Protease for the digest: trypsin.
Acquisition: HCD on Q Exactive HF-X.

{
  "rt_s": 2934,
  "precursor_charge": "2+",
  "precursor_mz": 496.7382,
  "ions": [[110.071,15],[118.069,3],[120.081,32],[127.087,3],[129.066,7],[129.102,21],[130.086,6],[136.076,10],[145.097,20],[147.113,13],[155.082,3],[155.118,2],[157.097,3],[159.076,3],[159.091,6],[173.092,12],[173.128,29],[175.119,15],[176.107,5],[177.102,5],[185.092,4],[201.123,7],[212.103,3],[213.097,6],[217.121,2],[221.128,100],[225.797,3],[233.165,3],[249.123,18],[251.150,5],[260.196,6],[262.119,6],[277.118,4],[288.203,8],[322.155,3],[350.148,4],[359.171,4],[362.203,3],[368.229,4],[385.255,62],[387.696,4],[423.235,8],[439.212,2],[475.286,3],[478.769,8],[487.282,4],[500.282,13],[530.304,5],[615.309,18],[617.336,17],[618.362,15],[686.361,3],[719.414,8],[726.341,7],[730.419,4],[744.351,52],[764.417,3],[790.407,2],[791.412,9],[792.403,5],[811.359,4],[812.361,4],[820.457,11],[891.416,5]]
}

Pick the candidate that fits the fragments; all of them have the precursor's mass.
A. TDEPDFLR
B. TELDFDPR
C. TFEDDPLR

Option C, TFEDDPLR.

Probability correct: 99%
Fragment matches: 175.12 -> y_1, 288.20 -> y_2, 385.26 -> y_3, 500.28 -> y_4, 615.31 -> y_5, 744.35 -> y_6, 891.42 -> y_7, 249.12 -> b_2, 368.23 -> y_3-NH3, 726.34 -> y_6-H2O, 221.13 -> a_2, 277.12 -> internal FE, 120.08 -> imm F